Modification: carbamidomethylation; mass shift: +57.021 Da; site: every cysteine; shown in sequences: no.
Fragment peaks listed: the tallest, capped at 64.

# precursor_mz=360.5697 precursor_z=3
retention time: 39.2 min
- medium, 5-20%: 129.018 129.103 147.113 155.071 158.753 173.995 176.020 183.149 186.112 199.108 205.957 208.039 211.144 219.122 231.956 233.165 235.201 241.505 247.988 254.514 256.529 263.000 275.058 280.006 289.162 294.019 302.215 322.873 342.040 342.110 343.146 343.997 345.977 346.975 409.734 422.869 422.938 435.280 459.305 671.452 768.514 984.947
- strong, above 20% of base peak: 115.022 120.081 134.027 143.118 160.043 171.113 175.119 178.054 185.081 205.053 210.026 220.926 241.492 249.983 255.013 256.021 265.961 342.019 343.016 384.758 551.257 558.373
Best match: IPTPIVGVKR (near certain)
Elemental formula: C50H90N14O12
Share of listed intensity explained: 17%
Protein match: Poly(A) polymerase alpha (PAPOLA, P51003)
Neutral mass: 1078.687 Da
Residues whose order the peaks leave open: G7-K9
Assignments:
- 175.119: y1
- 459.305: y4
- 558.373: y5
- 671.452: y6
- 768.514: y7
- 384.758: y7 2+
- 435.280: y8 2+
- 322.873: y9 3+
- 211.144: b2
- 183.149: a2

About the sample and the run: The specimen is from Homo sapiens. Recorded for this sample: strain: NB4; material: cells; extract: neutravidin pulldown of biotinylated proteins; method: BioID, label-free DDA, Q Exactive HF-X. The proteins were cleaved with trypsin. The peptide ions were fragmented by HCD.